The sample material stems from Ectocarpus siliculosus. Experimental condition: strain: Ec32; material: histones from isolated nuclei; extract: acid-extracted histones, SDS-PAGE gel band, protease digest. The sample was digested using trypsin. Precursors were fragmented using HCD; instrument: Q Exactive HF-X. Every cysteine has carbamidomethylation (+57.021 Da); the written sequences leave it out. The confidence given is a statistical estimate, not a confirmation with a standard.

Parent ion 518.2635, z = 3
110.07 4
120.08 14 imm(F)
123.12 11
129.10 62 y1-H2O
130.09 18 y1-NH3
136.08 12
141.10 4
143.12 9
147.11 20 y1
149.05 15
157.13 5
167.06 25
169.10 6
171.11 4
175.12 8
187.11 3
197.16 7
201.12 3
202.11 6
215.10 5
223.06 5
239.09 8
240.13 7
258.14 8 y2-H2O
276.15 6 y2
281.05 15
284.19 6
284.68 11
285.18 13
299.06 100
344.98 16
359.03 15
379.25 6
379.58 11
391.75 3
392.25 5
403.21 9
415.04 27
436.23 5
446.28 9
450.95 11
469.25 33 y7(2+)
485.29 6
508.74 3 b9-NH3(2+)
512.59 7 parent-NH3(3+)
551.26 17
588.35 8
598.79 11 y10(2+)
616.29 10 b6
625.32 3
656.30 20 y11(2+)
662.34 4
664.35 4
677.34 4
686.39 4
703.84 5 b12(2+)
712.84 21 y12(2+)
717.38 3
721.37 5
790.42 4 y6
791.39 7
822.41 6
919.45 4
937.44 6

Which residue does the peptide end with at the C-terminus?
Lysine, symbol K.

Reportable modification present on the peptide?
No, none.

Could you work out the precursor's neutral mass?
By the relation M = (m/z − 1.00728) × 3, M is 1551.769 Da.

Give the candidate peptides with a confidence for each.
KLDGSDFRNPFEK
Confidence: confident, 99%